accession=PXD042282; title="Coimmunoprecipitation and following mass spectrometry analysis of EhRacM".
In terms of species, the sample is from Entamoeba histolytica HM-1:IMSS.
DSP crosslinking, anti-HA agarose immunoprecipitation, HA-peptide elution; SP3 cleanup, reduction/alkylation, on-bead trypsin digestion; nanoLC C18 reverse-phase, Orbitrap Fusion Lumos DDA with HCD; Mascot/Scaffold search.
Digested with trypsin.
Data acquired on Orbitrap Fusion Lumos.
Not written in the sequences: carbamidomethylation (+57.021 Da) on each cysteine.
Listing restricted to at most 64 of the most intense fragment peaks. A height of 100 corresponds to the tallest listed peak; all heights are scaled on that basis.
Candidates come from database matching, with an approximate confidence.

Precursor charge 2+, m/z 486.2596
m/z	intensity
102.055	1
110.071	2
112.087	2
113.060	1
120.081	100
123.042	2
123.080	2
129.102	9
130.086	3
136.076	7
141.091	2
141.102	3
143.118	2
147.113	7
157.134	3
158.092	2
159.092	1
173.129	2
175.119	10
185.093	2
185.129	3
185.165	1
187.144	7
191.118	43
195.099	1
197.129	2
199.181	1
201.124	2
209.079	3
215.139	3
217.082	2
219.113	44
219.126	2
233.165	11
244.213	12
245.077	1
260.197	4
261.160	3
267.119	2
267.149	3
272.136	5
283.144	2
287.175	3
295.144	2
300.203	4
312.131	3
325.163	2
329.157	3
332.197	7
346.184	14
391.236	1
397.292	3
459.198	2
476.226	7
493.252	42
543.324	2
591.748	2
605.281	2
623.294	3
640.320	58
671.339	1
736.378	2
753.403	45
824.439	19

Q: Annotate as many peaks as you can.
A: 120.08: Imm-F; 640.32: y_5; 753.40: y_6; 219.11: b_2; 191.12: a_2; 493.25: y_4; 824.44: y_7; 346.18: y_3; 233.17: int. LF-CO; 175.12: y_1; 332.20: b_3; 476.23: y_4-NH3; 272.14: y_2-NH3; 261.16: int. LF; 157.13: int. AL-CO; 185.13: int. AL; 329.16: y_3-NH3; 267.15: int. FF-CO; 623.29: y_5-NH3; 736.38: y_6-NH3; 295.14: int. FF; 158.09: y_1-NH3; 112.09: Imm-R-NH3

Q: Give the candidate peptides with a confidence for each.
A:
  FALFFGNR (firm)

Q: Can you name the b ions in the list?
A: b2 and b3.

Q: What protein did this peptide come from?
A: AP-2 complex subunit alpha (EHI_045710, A0A8U0WPP0), residues 769 to 776.

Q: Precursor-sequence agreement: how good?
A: Using the theoretical m/z of 486.2585, one obtains an error of +2.2 ppm.

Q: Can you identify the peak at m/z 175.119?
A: m/z 175.119 is labelled y_1, which refers to the last residue (R), charge 1+.